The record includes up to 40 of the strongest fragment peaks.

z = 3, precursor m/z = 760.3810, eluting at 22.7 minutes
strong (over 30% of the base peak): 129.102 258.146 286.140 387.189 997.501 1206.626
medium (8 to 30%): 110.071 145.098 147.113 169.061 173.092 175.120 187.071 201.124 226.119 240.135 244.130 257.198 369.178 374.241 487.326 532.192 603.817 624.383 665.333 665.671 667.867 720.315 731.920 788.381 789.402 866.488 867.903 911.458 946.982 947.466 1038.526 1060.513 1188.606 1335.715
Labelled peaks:
129.102	y1-H2O+
1206.626	y13+
258.146	a3+
286.140	b3+
997.501	y20++
387.189	b4+
369.178	b4-H2O+
374.241	y3+
866.488	y9+
665.671	y20+++ isotope
603.817	y13++
110.071	immonium H
911.458	y18++
169.061	b2-H2O+
244.130	internal DK
946.982	y19++
1038.526	y11+
147.113	y1+
731.920	y15++
665.333	y20+++
257.198	internal KK
1188.606	y13-H2O+
145.098	internal TA-CO
624.383	y5+
487.326	y4+
226.119	internal PAG
187.071	b2+
667.867	y14++
173.092	internal TA
201.124	internal VT
Proposed sequence: [+42.0106]-SGVTADEDKKPAGDGGGAHINLK (confidence 0.99)
PTMs: acetylation on the N-terminus
Elemental formula: C95H155N29O36
Monoisotopic mass: 2278.1190 Da
Mass error: +1.0 ppm
Intensity explained: 83%
Bond coverage: 13 of 22
Neutral mass: 2278.121 Da
Stretches of unproven order: S1-G2, D6-D8, P11-A12, G13-D14, G15-A18, N21-L22

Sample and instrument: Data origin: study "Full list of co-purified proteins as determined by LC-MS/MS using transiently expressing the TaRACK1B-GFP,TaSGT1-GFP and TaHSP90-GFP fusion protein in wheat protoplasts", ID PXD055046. This one is from Triticum aestivum. Conditions of this sample: material: protoplasts; genotype: transient expression of TaSGT1-GFP; treatment: bait TaSGT1-GFP; time: 16 h after transfection; extract: immunoprecipitation eluate. Peptides were generated by digestion with trypsin. MS/MS fragmentation: HCD.